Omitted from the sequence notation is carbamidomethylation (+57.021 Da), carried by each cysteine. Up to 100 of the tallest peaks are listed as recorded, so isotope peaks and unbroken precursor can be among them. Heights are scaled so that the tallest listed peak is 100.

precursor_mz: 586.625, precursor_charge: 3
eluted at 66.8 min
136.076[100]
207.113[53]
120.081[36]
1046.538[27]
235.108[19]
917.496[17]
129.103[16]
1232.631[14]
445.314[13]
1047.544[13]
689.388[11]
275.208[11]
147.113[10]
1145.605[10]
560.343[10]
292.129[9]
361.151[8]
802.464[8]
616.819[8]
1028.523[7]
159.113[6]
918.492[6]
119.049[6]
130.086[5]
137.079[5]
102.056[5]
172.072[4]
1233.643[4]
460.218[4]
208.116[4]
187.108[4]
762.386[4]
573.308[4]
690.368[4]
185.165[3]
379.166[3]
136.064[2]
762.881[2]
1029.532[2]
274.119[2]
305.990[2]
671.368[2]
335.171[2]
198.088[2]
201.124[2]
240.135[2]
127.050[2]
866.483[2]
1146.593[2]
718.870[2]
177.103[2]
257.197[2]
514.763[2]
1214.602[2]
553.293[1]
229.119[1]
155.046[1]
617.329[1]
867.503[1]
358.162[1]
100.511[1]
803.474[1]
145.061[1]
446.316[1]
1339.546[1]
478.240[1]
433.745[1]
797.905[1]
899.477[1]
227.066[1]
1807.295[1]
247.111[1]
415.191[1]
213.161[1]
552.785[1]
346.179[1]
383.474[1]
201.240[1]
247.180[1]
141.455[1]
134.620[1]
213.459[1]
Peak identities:
m/z 102.056: immonium E
m/z 120.081: immonium F
m/z 127.050: int(SG-H2O)
m/z 129.103: y1-H2O
m/z 130.086: y1-NH3
m/z 136.076: immonium Y
m/z 137.079: immonium Y 13C
m/z 145.061: int(SG)
m/z 147.113: y1
m/z 159.113: int(SV-CO)
m/z 187.108: int(SV)
m/z 201.124: int(VE-CO)
m/z 207.113: a2
m/z 208.116: a2 13C
m/z 229.119: int(VE)
m/z 235.108: b2
m/z 257.197: y2-H2O
m/z 274.119: int(SGF-H2O)
m/z 275.208: y2
m/z 292.129: int(SGF)
m/z 358.162: int(EDL)
m/z 361.151: b4-H2O
m/z 379.166: b4
m/z 445.314: y4
m/z 446.316: y4 13C
m/z 514.763: y9-H2O^2
m/z 560.343: y5
m/z 573.308: y10^2
m/z 616.819: y11^2
m/z 671.368: y6-H2O
m/z 689.388: y6
m/z 718.870: y13^2
m/z 762.386: y14^2
m/z 762.881: y14^2 13C
m/z 797.905: y15^2
m/z 802.464: y7
m/z 803.474: y7 13C
m/z 899.477: y8-H2O
m/z 917.496: y8
m/z 918.492: y8 13C
m/z 1028.523: y9-H2O
m/z 1029.532: y9-H2O 13C
m/z 1046.538: y9
m/z 1047.544: y9 13C
m/z 1145.605: y10
m/z 1232.631: y11
m/z 1233.643: y11 13C
Best match: YASGFSVEDLEDGIKK
Estimated confidence: firm
Mods: none
Monoisotopic mass: 1756.8519 Da
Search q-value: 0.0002
Protein match: ABC-type transport system, iron-family extracellular solute-binding protein (CD630_29990, Q184J0)
Protein positions: 50-65
Taxon: Clostridioides difficile
Measured neutral mass: 1756.853 Da
Order not shown by the fragments: G13-I14

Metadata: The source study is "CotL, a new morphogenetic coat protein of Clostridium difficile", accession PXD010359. The analysed material came from Clostridioides difficile 630. The sample: strain: 630; material: spores; extract: total spore proteins, urea 8 M. Protein digestion was performed with trypsin. Instrument and fragmentation method: Q Exactive HF, HCD.